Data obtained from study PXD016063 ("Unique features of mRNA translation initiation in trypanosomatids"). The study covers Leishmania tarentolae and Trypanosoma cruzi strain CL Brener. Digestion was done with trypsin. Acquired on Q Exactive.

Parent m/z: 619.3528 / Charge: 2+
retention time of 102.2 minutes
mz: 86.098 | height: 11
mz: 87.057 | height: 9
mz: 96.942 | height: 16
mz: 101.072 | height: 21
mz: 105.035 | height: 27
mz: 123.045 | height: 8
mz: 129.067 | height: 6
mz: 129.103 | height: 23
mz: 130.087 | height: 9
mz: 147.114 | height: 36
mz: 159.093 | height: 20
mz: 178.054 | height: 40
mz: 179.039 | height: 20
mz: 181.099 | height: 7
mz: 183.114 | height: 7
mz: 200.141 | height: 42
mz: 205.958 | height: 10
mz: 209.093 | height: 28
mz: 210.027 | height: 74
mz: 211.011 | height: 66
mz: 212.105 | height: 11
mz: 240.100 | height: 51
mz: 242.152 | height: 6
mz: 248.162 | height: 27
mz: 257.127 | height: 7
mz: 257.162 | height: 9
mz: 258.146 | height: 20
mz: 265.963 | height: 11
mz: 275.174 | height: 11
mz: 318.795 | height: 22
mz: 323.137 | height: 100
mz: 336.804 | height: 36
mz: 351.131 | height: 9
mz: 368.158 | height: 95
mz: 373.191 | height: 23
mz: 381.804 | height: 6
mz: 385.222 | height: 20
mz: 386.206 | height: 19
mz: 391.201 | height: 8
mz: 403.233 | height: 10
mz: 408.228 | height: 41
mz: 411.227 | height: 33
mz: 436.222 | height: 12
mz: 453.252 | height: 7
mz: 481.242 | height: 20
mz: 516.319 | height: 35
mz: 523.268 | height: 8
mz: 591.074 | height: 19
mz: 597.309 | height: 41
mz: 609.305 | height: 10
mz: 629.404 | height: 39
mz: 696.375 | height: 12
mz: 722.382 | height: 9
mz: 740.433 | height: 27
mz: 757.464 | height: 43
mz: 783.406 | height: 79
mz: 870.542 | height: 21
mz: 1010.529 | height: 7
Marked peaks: 86.098 -> imm. L/I; 101.072 -> imm. Q; 129.103 -> y1-H2O; 130.087 -> y1-NH3; 147.114 -> y1; 212.105 -> a2; 240.100 -> b2; 257.162 -> y2-H2O; 258.146 -> y2-NH3; 275.174 -> y2; 351.131 -> b3-NH3; 368.158 -> b3; 385.222 -> y3-H2O; 386.206 -> y3-NH3; 403.233 -> y3; 453.252 -> a4; 481.242 -> b4; 516.319 -> y4; 609.305 -> b5; 629.404 -> y5; 722.382 -> b6; 740.433 -> y6-NH3; 757.464 -> y6; 870.542 -> y7
Top candidate: [Gln->pyro-Glu]-QQQLQLLQQK (prob. 90%)
Mods: cyclisation to pyroglutamate on the N-terminus
Formula: C54H92N16O17
Precursor error: +6.8 ppm
Bonds covered: 8 of 9
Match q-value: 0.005
From protein: ATP-dependent DEAD/H RNA helicase, putative (Tc00.1047053468941.9, Q4CKM6)
Species: Trypanosoma cruzi
Observed mass: 1236.691 Da
Likely also present: EPNISVWYTK [z=2] - 248.162 -> y2; 411.227 -> y3; 597.309 -> y4; 696.375 -> y5; 783.406 -> y6